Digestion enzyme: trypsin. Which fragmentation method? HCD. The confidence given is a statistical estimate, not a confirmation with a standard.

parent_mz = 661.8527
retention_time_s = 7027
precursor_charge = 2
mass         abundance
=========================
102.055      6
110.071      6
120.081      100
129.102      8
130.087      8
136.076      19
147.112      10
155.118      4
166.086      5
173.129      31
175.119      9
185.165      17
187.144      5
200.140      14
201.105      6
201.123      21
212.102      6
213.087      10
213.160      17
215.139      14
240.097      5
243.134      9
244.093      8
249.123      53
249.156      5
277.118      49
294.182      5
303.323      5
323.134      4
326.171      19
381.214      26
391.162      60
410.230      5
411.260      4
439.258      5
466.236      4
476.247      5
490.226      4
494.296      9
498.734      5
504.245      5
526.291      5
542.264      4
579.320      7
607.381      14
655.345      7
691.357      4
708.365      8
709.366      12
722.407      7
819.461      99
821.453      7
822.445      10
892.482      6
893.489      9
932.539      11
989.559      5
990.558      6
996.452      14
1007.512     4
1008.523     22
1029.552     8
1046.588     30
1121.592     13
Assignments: 147.112 -> y1 +K; 294.182 -> y2 +F; 381.214 -> y3 +S; 494.296 -> y4 +I; 607.381 -> y5 +L; 722.407 -> y6 +D; 819.461 -> y7 +P; 410.230 -> y7^2; 932.539 -> y8 +L; 1046.588 -> y9 +N; 277.118 -> b2 +FE; 391.162 -> b3 +N; 504.245 -> b4 +L; 129.102 -> y1-H2O; 130.087 -> y1-NH3; 1029.552 -> y9-NH3; 249.123 -> a2; 476.247 -> a4; 173.129 -> internal IS-CO; 201.123 -> internal IS; 213.087 -> internal PD; 244.093 -> internal EN; 326.171 -> internal LPD; 439.258 -> internal LPDL; 526.291 -> internal PDLIS; 102.055 -> imm. E; 120.081 -> imm. F
Best hit: FENLPDLISFK
Estimated confidence: 0.99
Matched intensity: 67% | Observed mass: 1321.691 Da | Stretches of unproven order: F1-E2